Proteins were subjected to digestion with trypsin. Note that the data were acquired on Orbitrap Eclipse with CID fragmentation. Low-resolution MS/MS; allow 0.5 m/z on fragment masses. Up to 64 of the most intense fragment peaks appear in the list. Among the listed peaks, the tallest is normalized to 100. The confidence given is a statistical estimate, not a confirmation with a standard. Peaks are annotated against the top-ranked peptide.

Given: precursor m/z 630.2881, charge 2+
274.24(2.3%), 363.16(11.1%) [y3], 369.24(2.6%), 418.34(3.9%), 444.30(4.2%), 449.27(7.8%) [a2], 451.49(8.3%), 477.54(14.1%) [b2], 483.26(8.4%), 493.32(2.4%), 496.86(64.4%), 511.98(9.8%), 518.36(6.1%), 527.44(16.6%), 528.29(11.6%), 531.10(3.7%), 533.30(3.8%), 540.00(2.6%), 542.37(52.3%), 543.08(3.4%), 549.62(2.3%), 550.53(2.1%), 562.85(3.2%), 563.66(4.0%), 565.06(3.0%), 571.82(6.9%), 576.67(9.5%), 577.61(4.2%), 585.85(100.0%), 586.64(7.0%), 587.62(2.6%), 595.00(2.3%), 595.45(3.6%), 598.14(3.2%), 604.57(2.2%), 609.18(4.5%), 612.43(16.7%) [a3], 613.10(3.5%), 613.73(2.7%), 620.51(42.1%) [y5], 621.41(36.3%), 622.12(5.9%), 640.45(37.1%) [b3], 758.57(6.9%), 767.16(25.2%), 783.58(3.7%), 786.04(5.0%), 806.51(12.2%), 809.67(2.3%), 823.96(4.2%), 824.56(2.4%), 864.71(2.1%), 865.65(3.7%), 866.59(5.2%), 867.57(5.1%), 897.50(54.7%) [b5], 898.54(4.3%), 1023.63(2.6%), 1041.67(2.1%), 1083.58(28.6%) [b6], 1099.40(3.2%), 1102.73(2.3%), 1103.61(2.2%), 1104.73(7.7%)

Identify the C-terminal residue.
Alanine, symbol A.

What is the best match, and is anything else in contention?
1) (tmtpro)-GDYPC(cam)WSA (0.98)

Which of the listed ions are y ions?
y3 and y5.

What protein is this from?
Beta-crystallin A2 (Cryba2, Q9JJV1), residues 73 to 80.

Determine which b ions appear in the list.
b2, b3, b5 and b6.